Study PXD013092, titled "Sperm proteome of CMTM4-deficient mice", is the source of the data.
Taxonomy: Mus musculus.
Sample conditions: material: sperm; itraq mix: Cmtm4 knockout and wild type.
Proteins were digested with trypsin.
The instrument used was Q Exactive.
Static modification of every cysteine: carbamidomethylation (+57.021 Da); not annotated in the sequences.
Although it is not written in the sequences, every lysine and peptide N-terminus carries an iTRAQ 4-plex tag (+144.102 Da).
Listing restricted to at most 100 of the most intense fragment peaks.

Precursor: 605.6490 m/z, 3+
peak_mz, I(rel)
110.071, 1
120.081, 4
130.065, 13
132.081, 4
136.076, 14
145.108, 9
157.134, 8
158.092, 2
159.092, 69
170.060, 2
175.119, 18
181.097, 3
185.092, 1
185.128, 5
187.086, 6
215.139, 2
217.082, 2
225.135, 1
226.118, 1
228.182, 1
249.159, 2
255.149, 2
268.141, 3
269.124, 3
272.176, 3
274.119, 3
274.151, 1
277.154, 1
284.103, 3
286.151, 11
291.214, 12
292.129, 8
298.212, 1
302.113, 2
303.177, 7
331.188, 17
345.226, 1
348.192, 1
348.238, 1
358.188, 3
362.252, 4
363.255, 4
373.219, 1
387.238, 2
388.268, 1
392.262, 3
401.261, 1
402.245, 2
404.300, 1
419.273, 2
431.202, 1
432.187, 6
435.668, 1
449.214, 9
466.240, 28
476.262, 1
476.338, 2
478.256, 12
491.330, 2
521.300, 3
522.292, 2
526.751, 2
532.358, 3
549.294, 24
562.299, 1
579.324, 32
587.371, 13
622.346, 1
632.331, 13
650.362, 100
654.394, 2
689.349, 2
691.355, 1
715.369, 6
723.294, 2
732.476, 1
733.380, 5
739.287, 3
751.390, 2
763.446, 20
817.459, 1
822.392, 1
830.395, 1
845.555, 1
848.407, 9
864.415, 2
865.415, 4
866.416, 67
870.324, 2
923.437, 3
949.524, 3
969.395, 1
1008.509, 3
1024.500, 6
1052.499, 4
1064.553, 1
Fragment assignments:
175.12: y1 +R
303.18: y2 +Q
466.24: y3 +Y
579.32: y4 +I
650.36: y5 +A
763.45: y6 +I
949.52: y7 +W
1064.55: y8 +D
331.19: b1 +W
478.26: b2 +F
549.29: b3 +A
751.39: b5 +TT
866.42: b6 +D
1052.50: b7 +W
158.09: y1-NH3
286.15: y2-NH3
449.21: y3-NH3
562.30: y4-NH3
632.33: b4-H2O
733.38: b5-H2O
848.41: b6-H2O
521.30: a3
1024.50: a7
157.13: int. IA-CO
185.13: int. IA
217.08: int. TD
249.16: int. IY-CO
274.12: int. DW-CO
277.15: int. IY
292.13: int. YQ
298.21: int. IAI
302.11: int. DW
348.19: int. AIY
120.08: immonium F
136.08: immonium Y
159.09: immonium W
145.11: tag ion
Top candidate: WFATTDWIAIYQR
Probability: 0.99
Molecular formula: C85[13C]3H123N20[15N]O21; Intensity explained: 77%; Bond coverage: 11 of 12